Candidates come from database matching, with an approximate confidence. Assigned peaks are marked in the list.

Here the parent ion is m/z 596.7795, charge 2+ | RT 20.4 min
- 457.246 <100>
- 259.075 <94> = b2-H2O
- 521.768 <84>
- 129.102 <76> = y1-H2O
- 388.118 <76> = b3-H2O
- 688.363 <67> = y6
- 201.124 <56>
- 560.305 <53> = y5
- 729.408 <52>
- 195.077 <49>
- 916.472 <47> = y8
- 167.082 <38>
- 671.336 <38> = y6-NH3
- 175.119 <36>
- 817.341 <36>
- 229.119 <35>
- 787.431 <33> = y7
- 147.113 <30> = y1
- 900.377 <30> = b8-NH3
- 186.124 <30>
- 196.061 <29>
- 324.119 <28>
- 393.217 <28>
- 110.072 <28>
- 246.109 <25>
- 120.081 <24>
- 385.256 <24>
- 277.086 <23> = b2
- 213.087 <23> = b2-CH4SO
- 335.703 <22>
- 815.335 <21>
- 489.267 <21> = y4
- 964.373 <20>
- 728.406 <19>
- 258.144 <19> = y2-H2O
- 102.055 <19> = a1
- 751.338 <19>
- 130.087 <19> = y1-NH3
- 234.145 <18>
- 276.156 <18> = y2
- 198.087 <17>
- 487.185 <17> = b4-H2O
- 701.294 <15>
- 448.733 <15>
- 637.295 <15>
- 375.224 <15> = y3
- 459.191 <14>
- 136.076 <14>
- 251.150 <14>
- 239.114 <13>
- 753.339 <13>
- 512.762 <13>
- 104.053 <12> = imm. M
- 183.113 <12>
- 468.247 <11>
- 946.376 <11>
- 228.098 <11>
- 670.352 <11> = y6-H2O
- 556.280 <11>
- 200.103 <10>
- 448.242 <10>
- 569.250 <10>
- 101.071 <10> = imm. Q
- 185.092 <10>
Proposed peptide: EM[+15.9949]EVQANVEK (prob. 99%)
Mods: oxidation on M2 | Monoisotopic mass: 1191.5442 Da | Mass error: +0.2 ppm | Backbone bonds with an ion: 8 of 9 | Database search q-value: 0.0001 | Protein's organism: Mus musculus

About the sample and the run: The sample derives from Mus musculus. Recorded for this sample: strain: T. gondii ME49 expressing GFP and luciferase; material: bone marrow-derived dendritic cells; treatment: Toxoplasma gondii infection; time: 2 h post-infection. Digestion of the proteins employed trypsin. Tandem mass spectra were obtained on Q Exactive HF by means of HCD fragmentation.